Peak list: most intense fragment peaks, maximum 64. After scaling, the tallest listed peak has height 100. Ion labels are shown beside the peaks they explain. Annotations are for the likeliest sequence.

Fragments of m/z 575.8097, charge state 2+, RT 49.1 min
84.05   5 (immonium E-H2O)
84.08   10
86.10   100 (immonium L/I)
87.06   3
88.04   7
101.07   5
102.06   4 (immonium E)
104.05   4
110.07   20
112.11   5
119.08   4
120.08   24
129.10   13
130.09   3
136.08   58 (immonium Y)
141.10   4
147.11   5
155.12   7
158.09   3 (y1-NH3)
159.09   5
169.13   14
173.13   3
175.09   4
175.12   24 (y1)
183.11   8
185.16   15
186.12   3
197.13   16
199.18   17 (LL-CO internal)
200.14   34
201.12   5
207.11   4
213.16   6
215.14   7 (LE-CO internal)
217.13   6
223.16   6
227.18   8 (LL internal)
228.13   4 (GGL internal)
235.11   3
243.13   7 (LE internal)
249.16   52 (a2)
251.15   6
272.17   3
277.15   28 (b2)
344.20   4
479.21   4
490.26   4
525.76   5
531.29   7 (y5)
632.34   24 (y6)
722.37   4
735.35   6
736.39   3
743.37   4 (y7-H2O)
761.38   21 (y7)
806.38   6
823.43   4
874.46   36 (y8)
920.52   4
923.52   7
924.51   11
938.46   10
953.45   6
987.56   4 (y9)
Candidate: YLLETGGLER [firm, 99%]
PTMs: none
Theoretical neutral mass: 1149.6030 Da
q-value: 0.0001
Organism: Myxococcus xanthus
Observed mass: 1149.605 Da
Order not fixed by the main ion series: G6-E9

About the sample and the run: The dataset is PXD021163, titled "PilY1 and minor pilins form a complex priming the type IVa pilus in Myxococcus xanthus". In terms of species, the sample is from Myxococcus xanthus DK 1622. Sample details: strain: DK1622 derivative. Digestion of the proteins employed trypsin. Acquisition instrument: Q Exactive.